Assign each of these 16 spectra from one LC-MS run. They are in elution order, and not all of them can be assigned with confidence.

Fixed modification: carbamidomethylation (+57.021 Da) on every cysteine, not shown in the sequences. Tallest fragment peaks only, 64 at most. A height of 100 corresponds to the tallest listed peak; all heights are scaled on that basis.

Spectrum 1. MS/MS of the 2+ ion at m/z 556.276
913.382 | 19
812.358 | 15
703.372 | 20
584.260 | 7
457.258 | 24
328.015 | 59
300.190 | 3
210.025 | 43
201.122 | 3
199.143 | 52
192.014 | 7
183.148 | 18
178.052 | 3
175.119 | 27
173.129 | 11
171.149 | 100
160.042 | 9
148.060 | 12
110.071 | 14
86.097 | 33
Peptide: VVTPMHLDAE
Confidence: fairly confident, 90%
PTMs: none; Formula: C48H78N12O16S; Backbone bonds with an ion: 4 of 9; Species: Pseudomonas putida
Annotated peaks:
| m/z | ion |
|---|---|
| 86.097 | imm. L/I |
| 110.071 | imm. H |
| 148.060 | y1 |
| 171.149 | a2 |
| 173.129 | internal VT-CO |
| 199.143 | b2 |
| 201.122 | internal VT |
| 300.190 | b3 |
| 584.260 | y5 |
| 812.358 | y7 |

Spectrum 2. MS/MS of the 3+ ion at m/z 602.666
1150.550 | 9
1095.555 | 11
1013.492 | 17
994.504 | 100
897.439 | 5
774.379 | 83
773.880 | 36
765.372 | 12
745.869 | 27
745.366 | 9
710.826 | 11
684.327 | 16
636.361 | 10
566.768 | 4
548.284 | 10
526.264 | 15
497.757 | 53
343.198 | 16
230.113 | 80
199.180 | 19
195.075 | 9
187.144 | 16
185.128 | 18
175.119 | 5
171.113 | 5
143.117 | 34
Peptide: TQLALALTPSSSPVHQR
Confidence: fairly confident, 90%
PTMs: none; Formula: C78H132N24O25; Backbone bonds with an ion: 6 of 16; Species: Pseudomonas putida
Annotated peaks:
| m/z | ion |
|---|---|
| 175.119 | y1 |
| 185.128 | internal LA |
| 230.113 | b2 |
| 343.198 | b3 |
| 497.757 | y9++ |
| 548.284 | y10++ |
| 636.361 | y5 |
| 994.504 | y9 |
| 1095.555 | y10 |

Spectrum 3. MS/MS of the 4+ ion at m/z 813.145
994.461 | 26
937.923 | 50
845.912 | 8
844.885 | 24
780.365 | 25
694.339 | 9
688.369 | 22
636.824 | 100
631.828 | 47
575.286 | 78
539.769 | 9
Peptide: HLEERGDQLAIIWEGDDPSEHRNITYR
Confidence: fairly confident, 90%
PTMs: none; Formula: C140H213N43O47; Backbone bonds with an ion: 8 of 26; Species: Pseudomonas putida
Annotated peaks:
| m/z | ion |
|---|---|
| 539.769 | b9++ |
| 575.286 | b10++ |
| 631.828 | b11++ |
| 636.824 | y10++ |
| 688.369 | b12++ |
| 694.339 | y11++ |
| 780.365 | y13++ |
| 844.885 | y14++ |
| 937.923 | y15++ |
| 994.461 | y16++ |

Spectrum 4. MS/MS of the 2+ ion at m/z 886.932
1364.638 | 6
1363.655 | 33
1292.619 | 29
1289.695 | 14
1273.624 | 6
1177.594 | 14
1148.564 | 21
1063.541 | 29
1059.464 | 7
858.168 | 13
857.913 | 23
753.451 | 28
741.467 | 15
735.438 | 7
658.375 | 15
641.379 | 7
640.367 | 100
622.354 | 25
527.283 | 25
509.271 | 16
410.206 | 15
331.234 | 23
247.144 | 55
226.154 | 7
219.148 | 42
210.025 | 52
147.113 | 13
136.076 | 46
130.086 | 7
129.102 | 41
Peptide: VFYADNGSSCIEVALK
Confidence: fairly confident, 90%
PTMs: only the fixed ones; Formula: C78H121N19O26S; Backbone bonds with an ion: 7 of 15; Species: Pseudomonas putida
Annotated peaks:
| m/z | ion |
|---|---|
| 129.102 | y1-H2O |
| 130.086 | y1-NH3 |
| 136.076 | imm. Y |
| 147.113 | y1 |
| 219.148 | a2 |
| 247.144 | b2 |
| 331.234 | y3 |
| 410.206 | b3 |
| 1063.541 | y10 |
| 1177.594 | y11 |
| 1292.619 | y12 |
| 1363.655 | y13 |

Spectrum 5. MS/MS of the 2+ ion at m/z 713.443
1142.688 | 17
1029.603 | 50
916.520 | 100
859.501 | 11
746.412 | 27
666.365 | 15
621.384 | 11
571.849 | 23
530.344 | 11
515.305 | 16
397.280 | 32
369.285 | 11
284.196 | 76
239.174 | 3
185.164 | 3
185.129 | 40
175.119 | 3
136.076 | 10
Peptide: LAVLLGITDKNLR
Confidence: confident, 99%
PTMs: none; Formula: C64H116N18O18; Backbone bonds with an ion: 8 of 12; Species: Pseudomonas putida
Annotated peaks:
| m/z | ion |
|---|---|
| 175.119 | y1 |
| 185.129 | b2 |
| 284.196 | b3 |
| 369.285 | a4 |
| 397.280 | b4 |
| 515.305 | y9++ |
| 530.344 | y4 |
| 571.849 | y10++ |
| 621.384 | y11++ |
| 746.412 | y6 |
| 859.501 | y7 |
| 916.520 | y8 |
| 1029.603 | y9 |
| 1142.688 | y10 |

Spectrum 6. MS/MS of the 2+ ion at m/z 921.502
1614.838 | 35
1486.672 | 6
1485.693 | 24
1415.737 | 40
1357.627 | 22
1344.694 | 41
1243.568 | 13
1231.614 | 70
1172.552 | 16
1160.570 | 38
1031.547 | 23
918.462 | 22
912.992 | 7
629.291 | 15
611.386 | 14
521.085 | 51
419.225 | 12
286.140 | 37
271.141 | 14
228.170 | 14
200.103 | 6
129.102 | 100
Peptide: VKAQALAEIEQELNSAK
Confidence: confident, 99%
PTMs: none; Formula: C79H136N22O28; Backbone bonds with an ion: 8 of 16; Species: Pseudomonas putida
Annotated peaks:
| m/z | ion |
|---|---|
| 129.102 | y1-H2O |
| 200.103 | internal AQ |
| 228.170 | b2 |
| 271.141 | internal AQA |
| 419.225 | y4 |
| 611.386 | b6 |
| 912.992 | precursor-NH3++ |
| 918.462 | y8 |
| 1031.547 | y9 |
| 1160.570 | y10 |
| 1231.614 | y11 |
| 1344.694 | y12 |
| 1415.737 | y13 |
| 1614.838 | y15 |

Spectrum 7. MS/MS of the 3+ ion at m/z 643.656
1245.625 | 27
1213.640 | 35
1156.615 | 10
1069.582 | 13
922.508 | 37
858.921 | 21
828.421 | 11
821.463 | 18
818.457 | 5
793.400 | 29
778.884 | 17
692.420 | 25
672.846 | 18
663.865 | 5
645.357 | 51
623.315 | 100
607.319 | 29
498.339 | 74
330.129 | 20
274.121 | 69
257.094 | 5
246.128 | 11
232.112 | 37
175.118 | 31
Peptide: ICVDDLGSFTEGHPLLR
Confidence: confident, 99%
PTMs: only the fixed ones; Formula: C84H133N23O27S; Backbone bonds with an ion: 11 of 16; Species: Pseudomonas putida
Annotated peaks:
| m/z | ion |
|---|---|
| 175.118 | y1 |
| 246.128 | a2 |
| 274.121 | b2 |
| 330.129 | internal VDD |
| 498.339 | y4 |
| 607.319 | y11++ |
| 663.865 | y12++ |
| 692.420 | y6 |
| 778.884 | y14++ |
| 821.463 | y7 |
| 828.421 | y15++ |
| 922.508 | y8 |
| 1069.582 | y9 |
| 1156.615 | y10 |
| 1213.640 | y11 |

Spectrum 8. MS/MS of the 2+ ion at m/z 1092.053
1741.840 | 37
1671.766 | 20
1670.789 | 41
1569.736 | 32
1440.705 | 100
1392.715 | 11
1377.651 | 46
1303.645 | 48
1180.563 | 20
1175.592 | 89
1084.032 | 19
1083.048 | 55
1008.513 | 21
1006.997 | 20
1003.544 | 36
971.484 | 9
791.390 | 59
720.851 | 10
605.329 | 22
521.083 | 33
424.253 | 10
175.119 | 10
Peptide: AVASLATEHQGDLVGEWMLR
Confidence: confident, 99%
PTMs: none; Formula: C95H151N27O30S; Backbone bonds with an ion: 12 of 19; Species: Pseudomonas putida
Annotated peaks:
| m/z | ion |
|---|---|
| 175.119 | y1 |
| 424.253 | b5-H2O |
| 605.329 | y4 |
| 720.851 | y12++ |
| 791.390 | y6 |
| 971.484 | y17++ |
| 1003.544 | y8 |
| 1006.997 | y18++ |
| 1008.513 | b10 |
| 1083.048 | precursor-H2O++ |
| 1175.592 | y10 |
| 1180.563 | b12 |
| 1303.645 | y11 |
| 1392.715 | b14 |
| 1440.705 | y12 |
| 1569.736 | y13 |
| 1670.789 | y14 |
| 1741.840 | y15 |

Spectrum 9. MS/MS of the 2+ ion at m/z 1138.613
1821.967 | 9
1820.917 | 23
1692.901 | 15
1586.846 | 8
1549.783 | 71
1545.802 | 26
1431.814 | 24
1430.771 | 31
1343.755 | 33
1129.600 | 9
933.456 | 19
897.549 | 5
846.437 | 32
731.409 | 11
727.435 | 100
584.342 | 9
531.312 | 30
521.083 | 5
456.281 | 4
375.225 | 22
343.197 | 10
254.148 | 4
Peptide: KVDIGAFDSPTFTGLPVGVVEK
Confidence: fairly confident, 90%
PTMs: none; Formula: C105H166N24O32; Backbone bonds with an ion: 10 of 21; Species: Pseudomonas putida
Annotated peaks:
| m/z | ion |
|---|---|
| 254.148 | internal PVG |
| 343.197 | b3 |
| 375.225 | y3 |
| 456.281 | b4 |
| 531.312 | y5 |
| 584.342 | b6 |
| 727.435 | y7 |
| 731.409 | b7 |
| 846.437 | b8 |
| 897.549 | y9 |
| 933.456 | b9 |
| 1129.600 | precursor-H2O++ |
| 1343.755 | y13 |
| 1430.771 | y14 |
| 1545.802 | y15 |
| 1549.783 | b15 |
| 1692.901 | y16 |
| 1820.917 | y18 |

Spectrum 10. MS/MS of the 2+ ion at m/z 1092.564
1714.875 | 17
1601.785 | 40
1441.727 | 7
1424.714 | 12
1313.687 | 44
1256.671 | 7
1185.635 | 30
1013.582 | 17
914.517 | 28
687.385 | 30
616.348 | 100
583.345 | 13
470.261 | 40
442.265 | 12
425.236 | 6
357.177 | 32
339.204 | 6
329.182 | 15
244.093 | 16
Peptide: AGDILLCQGAGDVGGLAPQLMK
Confidence: tentative, 50%
Competing matches: AGDILICQGAGDVGGLAPQLMK (tentative, 50%)
I/L variants: identical fragment masses.
Annotated peaks for the leading candidate:
| m/z | ion |
|---|---|
| 244.093 | b3 |
| 329.182 | a4 |
| 339.204 | internal PQL |
| 357.177 | b4 |
| 442.265 | a5 |
| 470.261 | b5 |
| 583.345 | b6 |
| 616.348 | y5 |
| 687.385 | y6 |
| 914.517 | y9 |
| 1013.582 | y10 |
| 1185.635 | y12 |
| 1256.671 | y13 |
| 1313.687 | y14 |
| 1424.714 | y15-NH3 |
| 1601.785 | y16 |
| 1714.875 | y17 |

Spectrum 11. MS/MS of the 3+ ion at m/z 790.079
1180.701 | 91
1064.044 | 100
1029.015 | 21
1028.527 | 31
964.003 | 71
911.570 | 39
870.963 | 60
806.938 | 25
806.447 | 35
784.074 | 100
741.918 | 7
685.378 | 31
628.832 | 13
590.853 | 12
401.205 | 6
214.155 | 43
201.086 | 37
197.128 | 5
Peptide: QIAEWEELLNRPGSTEALVGR
Confidence: fairly confident, 90%
PTMs: none; Formula: C103H166N30O34; Backbone bonds with an ion: 8 of 20; Species: Pseudomonas putida
Annotated peaks:
| m/z | ion |
|---|---|
| 201.086 | internal AE |
| 214.155 | a2 |
| 628.832 | y12++ |
| 685.378 | y13++ |
| 741.918 | y14++ |
| 784.074 | precursor-H2O+++ |
| 806.447 | y15++ |
| 870.963 | y16++ |
| 964.003 | y17++ |
| 1028.527 | y18++ |
| 1064.044 | y19++ |

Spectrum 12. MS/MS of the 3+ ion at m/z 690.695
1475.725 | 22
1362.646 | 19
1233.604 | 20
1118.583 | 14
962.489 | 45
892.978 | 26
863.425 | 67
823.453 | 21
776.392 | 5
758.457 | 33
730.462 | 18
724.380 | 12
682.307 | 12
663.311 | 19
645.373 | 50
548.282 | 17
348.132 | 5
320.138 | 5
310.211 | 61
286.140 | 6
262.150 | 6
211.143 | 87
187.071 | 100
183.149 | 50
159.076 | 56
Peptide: DAVPLVLEDGVVSLDTHYK
Confidence: confident, 99%
PTMs: none; Formula: C93H148N22O31; Backbone bonds with an ion: 11 of 18; Species: Pseudomonas putida
Annotated peaks:
| m/z | ion |
|---|---|
| 159.076 | a2 |
| 183.149 | internal PL-CO |
| 187.071 | b2 |
| 211.143 | internal PL |
| 286.140 | b3 |
| 310.211 | internal VPL |
| 548.282 | y4 |
| 663.311 | y5 |
| 776.392 | y6 |
| 863.425 | y7 |
| 892.978 | y16++ |
| 962.489 | y8 |
| 1118.583 | y10 |
| 1233.604 | y11 |
| 1362.646 | y12 |
| 1475.725 | y13 |

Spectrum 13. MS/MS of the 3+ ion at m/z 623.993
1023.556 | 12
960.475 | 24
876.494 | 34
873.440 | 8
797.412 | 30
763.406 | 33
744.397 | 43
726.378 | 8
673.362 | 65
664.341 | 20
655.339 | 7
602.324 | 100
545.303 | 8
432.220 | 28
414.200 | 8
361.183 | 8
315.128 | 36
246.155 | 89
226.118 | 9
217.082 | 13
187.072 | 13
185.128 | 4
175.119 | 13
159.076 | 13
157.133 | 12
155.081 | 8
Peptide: DAQVQLAALSEAAGLADAR
Confidence: confident, 99%
PTMs: none; Formula: C78H132N24O29; Backbone bonds with an ion: 16 of 18; Species: Pseudomonas putida
Annotated peaks:
| m/z | ion |
|---|---|
| 157.133 | internal LA-CO |
| 159.076 | a2 |
| 175.119 | y1 |
| 185.128 | internal LA |
| 187.072 | b2 |
| 217.082 | internal SE |
| 246.155 | y2 |
| 315.128 | b3 |
| 361.183 | y3 |
| 414.200 | b4 |
| 432.220 | y4 |
| 545.303 | y5 |
| 602.324 | y6 |
| 655.339 | b6 |
| 673.362 | y7 |
| 726.378 | b7 |
| 744.397 | y8 |
| 797.412 | b8 |
| 873.440 | y9 |
| 960.475 | y10 |

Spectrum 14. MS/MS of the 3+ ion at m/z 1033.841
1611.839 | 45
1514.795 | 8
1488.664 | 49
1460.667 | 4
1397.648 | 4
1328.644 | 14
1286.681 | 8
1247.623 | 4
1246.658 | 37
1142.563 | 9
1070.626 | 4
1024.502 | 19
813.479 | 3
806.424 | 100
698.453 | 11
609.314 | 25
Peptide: FSRPLTGGYYWCPPMSETGVDLSPLLR
Confidence: fairly confident, 90%
PTMs: only the fixed ones; Formula: C141H211N35O40S2; Backbone bonds with an ion: 8 of 26; Species: Pseudomonas putida
Annotated peaks:
| m/z | ion |
|---|---|
| 698.453 | y6 |
| 806.424 | y15++ |
| 813.479 | y7 |
| 1070.626 | y10 |
| 1142.563 | b10 |
| 1286.681 | y12 |
| 1328.644 | b11 |
| 1397.648 | b25-H2O++ |
| 1488.664 | b12 |
| 1514.795 | y14 |
| 1611.839 | y15 |

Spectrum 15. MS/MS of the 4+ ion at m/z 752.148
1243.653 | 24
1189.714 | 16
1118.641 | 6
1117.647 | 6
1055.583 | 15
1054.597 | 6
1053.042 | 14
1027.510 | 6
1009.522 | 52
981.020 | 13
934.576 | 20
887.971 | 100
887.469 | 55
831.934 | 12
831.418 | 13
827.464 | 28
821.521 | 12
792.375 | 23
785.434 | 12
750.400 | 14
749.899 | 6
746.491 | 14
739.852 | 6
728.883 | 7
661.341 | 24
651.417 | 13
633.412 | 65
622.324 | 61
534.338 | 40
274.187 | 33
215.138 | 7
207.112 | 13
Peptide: TLPENWQTRLPDASTPYTSTIVFLVR
Confidence: tentative, 60%
Annotated peaks:
| m/z | ion |
|---|---|
| 215.138 | b2 |
| 274.187 | y2 |
| 534.338 | y4 |
| 633.412 | y5 |
| 746.491 | y6 |
| 934.576 | y8 |
| 1027.510 | b18-H2O++ |

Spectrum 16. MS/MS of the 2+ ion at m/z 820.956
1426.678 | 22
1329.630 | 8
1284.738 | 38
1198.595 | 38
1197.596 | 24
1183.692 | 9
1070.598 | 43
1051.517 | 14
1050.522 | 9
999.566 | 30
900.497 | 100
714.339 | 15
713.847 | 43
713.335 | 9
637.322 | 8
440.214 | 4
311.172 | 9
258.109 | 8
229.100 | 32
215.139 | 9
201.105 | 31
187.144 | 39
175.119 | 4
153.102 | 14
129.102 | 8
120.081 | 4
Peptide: EAGVTLAVPELLAAMR
Confidence: fairly confident, 90%
PTMs: none; Formula: C72H125N19O22S; Backbone bonds with an ion: 7 of 15; Species: Pseudomonas putida
Annotated peaks:
| m/z | ion |
|---|---|
| 175.119 | y1 |
| 187.144 | internal TL-CO |
| 215.139 | internal TL |
| 258.109 | b3 |
| 440.214 | b5-H2O |
| 900.497 | y8 |
| 999.566 | y9 |
| 1070.598 | y10 |
| 1183.692 | y11 |
| 1284.738 | y12 |

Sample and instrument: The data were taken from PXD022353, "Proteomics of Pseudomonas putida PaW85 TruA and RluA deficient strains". Sample source (organism): Pseudomonas putida KT2440. Conditions of this sample: strain: PaW85 (KT2440 isogenic); material: whole cells; genotype: truA deletion; medium: M9 glucose + casamino acids; time: mid-log phase. The proteins were cleaved with trypsin. Acquired on LTQ Orbitrap XL.